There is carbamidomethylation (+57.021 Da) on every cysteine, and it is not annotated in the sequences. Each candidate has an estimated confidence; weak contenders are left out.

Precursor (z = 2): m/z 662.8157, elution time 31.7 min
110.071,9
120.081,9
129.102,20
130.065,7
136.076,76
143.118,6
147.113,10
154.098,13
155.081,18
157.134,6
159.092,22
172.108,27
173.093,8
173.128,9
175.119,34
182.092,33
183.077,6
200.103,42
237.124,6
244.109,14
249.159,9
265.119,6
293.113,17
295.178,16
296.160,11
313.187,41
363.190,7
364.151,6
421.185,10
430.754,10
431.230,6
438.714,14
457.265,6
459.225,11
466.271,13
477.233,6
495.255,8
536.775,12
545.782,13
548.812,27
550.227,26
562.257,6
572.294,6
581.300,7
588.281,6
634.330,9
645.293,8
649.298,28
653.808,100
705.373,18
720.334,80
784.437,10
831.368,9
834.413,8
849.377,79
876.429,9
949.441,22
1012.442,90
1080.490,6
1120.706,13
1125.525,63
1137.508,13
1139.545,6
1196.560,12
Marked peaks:
y1 +R 175.119
y3 +MD 421.185
y4 +E 550.227
y5 +V 649.298
y6 +A 720.334
y7 +E 849.377
y8 +Y 1012.442
y9 +L 1125.525
y10 +A 1196.560
b2 +QA 200.103
b3 +L 313.187
y7-H2O 831.368
b2-H2O 182.092
b2-NH3 183.077
b3-H2O 295.178
b3-NH3 296.160
b4-NH3 459.225
a2 172.108
prec-H2O++ 653.808
int(YE-CO) 265.119
int(YE) 293.113
int(YEA) 364.151
int(ALYE) 477.233
imm(Y) 136.076
Peptide call: QALYEAVEMDR
Chance of being right: 0.99
Other contenders: -
Elemental formula: C56H89N15O20S
Precursor error: +3.0 ppm
Backbone bonds with an ion: 9 of 10
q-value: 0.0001

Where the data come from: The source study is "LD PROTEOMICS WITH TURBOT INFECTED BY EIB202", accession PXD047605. Sample from Scophthalmus maximus. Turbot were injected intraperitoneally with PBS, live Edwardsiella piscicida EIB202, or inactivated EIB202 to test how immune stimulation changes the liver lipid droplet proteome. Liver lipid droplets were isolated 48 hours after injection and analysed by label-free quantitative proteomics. The sample: material: liver lipid droplets; time: 48 hours post-injection; treatment: PBS injection (control). The digestion used trypsin. The instrument in this experiment was Q Exactive HF; ions were fragmented by HCD.